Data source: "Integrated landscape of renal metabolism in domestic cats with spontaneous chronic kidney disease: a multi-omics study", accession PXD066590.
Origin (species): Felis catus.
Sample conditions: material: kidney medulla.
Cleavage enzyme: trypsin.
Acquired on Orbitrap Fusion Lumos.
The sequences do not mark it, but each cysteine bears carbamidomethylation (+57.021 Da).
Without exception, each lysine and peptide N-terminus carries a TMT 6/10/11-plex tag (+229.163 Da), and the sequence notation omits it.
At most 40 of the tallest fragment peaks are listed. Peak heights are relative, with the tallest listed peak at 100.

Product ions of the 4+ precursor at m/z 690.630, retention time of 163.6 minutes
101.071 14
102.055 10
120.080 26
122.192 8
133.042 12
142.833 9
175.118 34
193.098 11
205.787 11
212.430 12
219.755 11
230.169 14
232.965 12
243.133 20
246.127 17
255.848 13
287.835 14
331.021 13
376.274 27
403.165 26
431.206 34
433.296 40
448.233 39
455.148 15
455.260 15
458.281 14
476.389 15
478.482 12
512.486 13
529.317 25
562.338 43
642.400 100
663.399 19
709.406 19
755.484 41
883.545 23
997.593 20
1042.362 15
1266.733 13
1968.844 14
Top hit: VEAILQNVQGLEQAVDNFEGK
Reliability: 0.99
Mods: only the fixed ones; Chemical formula: C116[13C]8H201N29[15N]2O39; Calculated monoisotopic mass: 2758.4907 Da; Matched intensity: 53%; Bonds covered: 10 of 20; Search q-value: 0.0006; Organism: Felis catus; Order not shown by the fragments: V1-E2, V8-N17
Interpreted peaks: 642.400 (b_4); 562.338 (y_3); 755.484 (b_5); 433.296 (y_2); 376.274 (y_1); 120.080 (imm(F)); 529.317 (b_3); 883.545 (b_6); 997.593 (b_7); 243.133 (internal-LE); 709.406 (y_4); 455.260 (internal-LQNV); 230.169 (intact tag); 458.281 (b_2); 101.071 (imm(Q)); 102.055 (imm(E))